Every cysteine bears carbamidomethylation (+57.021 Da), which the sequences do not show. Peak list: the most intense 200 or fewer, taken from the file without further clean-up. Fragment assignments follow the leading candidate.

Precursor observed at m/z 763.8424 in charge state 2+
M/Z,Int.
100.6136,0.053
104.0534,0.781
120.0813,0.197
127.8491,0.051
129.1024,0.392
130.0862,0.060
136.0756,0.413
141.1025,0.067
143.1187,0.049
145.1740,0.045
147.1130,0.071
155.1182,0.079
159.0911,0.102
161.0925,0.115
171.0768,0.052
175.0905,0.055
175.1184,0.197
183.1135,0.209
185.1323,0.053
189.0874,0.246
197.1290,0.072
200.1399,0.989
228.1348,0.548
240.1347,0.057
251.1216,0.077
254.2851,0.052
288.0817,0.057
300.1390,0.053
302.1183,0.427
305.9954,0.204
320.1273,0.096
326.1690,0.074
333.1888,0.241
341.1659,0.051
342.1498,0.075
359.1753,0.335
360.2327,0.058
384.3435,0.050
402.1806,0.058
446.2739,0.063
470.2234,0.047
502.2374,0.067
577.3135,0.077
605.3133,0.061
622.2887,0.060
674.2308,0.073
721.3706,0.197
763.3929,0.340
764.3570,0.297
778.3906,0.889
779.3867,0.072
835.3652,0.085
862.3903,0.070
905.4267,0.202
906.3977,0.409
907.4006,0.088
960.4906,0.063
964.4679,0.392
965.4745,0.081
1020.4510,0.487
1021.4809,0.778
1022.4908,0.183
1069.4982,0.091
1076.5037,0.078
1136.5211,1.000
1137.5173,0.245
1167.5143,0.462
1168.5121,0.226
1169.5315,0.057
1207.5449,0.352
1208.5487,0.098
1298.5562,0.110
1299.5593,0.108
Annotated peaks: y1 (175.1184), y3 (333.1888), y4 (446.2739), y5 (577.3135), y7 (721.3706), y8 (778.3906), y9 (964.4679), y10 (1021.4809), y11 (1136.5211), y12 (1207.5449), b2 (189.0874), b3 (320.1273), y10-H2O++ (502.2374), b2-H2O (171.0768), b3-H2O (302.1183), a2 (161.0925), M immonium (104.0534), W immonium (159.0911), y9 isotope (965.4745), y10 isotope (1022.4908), y11 isotope (1137.5173), y12 isotope (1208.5487)
Best candidate: TSMADGWGGSMIGTR
Certainty: very high, 99%
Calculated monoisotopic mass: 1525.6653 Da | Precursor mass error: +3.2 ppm | Bonds covered: 11 of 14 | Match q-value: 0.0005 | Taxon: Clostridioides difficile | Order taken from the database: T1-S2, G9-S10, G13-T14

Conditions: The sample was prepared from Clostridioides difficile 630. Recorded for this sample: strain: 630; material: spores; extract: total spore proteins, urea 8 M. Protease for the digest: trypsin. Instrument used: Q Exactive HF. Fragmentation used: HCD.